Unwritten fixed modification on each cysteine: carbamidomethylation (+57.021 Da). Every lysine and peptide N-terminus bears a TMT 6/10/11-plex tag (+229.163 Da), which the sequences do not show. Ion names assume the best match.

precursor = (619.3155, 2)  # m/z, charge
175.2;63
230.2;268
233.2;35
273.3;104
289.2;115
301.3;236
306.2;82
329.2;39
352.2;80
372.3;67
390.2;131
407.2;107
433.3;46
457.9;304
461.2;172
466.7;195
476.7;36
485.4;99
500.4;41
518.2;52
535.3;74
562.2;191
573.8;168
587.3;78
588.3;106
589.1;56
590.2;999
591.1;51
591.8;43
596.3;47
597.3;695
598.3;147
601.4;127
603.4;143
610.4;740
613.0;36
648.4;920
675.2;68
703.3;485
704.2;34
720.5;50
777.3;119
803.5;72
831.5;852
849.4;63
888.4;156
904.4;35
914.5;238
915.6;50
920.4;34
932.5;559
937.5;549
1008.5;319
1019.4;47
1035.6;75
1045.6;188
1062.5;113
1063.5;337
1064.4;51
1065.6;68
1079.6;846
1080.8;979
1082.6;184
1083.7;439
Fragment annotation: 175.2 is y1; 273.3 is a1; 289.2 is y2-NH3; 301.3 is b1; 306.2 is y2; 390.2 is y3-NH3; 407.2 is y3; 433.3 is a2; 461.2 is b2; 518.2 is y4-NH3; 535.3 is y4; 562.2 is a3; 590.2 is b3; 591.1 is b3 M+1; 610.4 is precursor-H2O 2+; 648.4 is y5; 703.3 is b4; 704.2 is b4 M+1; 777.3 is y6; 803.5 is a5; 831.5 is b5; 904.4 is a6; 914.5 is b6-H2O; 920.4 is y7-NH3; 932.5 is b6; 937.5 is y7; 1035.6 is a7; 1045.6 is b7-H2O; 1063.5 is b7; 1064.4 is b7 M+1
Putative IDs:
1) ACELQTMR | near certain
Mods: only the fixed ones
Monoisotopic mass: 1236.6158 Da
Error: +0.5 ppm
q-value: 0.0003
Order not fixed by the main ion series: none

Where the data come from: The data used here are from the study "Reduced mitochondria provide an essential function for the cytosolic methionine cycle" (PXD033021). Material from Paratrimastix pyriformis was analysed. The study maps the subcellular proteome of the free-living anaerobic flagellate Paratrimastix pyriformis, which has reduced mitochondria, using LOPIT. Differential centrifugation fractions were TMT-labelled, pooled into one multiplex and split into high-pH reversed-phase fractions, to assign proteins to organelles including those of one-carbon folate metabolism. Sample details: material: cells; tmt channels: differential centrifugation subcellular fractions (LOPIT). Digest: trypsin. Acquired on Orbitrap Fusion with CID. Fragment masses are of low resolution, good to about 0.5 m/z.